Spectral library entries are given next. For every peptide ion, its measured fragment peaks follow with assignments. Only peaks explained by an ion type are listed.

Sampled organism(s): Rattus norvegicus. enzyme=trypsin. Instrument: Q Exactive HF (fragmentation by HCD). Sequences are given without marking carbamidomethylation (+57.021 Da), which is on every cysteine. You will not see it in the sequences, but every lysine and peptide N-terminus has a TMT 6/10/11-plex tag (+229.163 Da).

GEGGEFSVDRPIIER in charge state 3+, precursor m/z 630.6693
1107.500 (int. 25) (b(9)),
893.418 (int. 11) (b(7)),
881.482 (int. 30) (y(7)-17),
875.406 (int. 15) (b(7)-18),
858.444 (int. 40) (b(14)^2),
806.387 (int. 14) (b(6)),
793.927 (int. 13) (b(13)^2),
737.882 (int. 22) (y(13)^2),
737.385 (int. 22) (b(12)^2),
659.323 (int. 55) (b(5)),
632.320 (int. 19) (b(10)^2),
627.387 (int. 52) (y(5)),
616.344 (int. 18) (y(10)^2),
392.246 (int. 50) (y(6)^2),
230.170 (int. 74) (intact tag),
175.119 (int. 100) (y(1)),
120.081 (int. 41) (imm(F)),
112.087 (int. 12) (imm(R-17))
ID confidence: 99%